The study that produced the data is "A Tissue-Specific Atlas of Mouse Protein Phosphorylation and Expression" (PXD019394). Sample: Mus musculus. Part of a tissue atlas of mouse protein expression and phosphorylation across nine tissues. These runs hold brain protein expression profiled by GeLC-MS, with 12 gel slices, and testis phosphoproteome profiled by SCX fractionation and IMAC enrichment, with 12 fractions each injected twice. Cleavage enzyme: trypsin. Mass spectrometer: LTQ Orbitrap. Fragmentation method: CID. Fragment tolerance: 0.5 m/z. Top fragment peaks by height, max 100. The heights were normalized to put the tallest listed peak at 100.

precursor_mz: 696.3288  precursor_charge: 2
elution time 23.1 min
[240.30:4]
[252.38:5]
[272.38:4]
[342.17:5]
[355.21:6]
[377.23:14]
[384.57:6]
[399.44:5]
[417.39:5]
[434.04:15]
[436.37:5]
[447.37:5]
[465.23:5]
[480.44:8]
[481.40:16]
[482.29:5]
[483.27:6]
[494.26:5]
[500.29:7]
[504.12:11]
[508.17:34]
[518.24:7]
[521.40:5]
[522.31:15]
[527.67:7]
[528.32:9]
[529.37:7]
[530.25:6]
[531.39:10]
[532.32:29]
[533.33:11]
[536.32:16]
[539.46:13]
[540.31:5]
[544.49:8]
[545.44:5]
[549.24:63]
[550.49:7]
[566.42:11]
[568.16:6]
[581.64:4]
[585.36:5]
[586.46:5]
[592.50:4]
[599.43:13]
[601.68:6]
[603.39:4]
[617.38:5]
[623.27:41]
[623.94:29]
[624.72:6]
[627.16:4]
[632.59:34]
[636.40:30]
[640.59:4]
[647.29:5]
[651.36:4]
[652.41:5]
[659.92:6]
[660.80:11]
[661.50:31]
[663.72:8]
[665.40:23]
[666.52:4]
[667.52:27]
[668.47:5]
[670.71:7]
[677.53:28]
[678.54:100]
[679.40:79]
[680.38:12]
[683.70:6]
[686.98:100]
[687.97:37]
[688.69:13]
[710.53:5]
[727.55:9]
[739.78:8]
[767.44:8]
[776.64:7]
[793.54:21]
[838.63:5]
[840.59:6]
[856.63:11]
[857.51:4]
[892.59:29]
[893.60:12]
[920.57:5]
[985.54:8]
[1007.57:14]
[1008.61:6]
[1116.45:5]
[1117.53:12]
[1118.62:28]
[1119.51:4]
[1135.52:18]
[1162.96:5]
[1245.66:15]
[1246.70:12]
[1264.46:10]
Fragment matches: {"240.30": "b2-NH3", "483.27": "b4-NH3", "500.29": "b4", "518.24": "y4-H2O", "536.32": "y4", "599.43": "b5", "632.59": "y10^2", "647.29": "y5-H2O", "665.40": "y5", "666.52": "y5 M+1", "686.98": "p-H2O^2", "710.53": "b6-NH3", "727.55": "b6", "793.54": "y6", "856.63": "b7", "857.51": "b7 M+1", "892.59": "y7", "893.60": "y7 M+1", "985.54": "b8", "1007.57": "y8", "1008.61": "y8 M+1", "1117.53": "y9-H2O", "1118.62": "y9-NH3", "1119.51": "y9-NH3 M+1", "1135.52": "y9", "1245.66": "b10", "1246.70": "b10 M+1"}
Leading candidate: KQQDVQEEMEK - near certain
Theoretical neutral mass: 1390.6398 Da
Precursor mass error: +2.3 ppm
Backbone bonds with an ion: 9 of 10
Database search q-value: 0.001
Species: Mus musculus
Precursor neutral mass: 1390.643 Da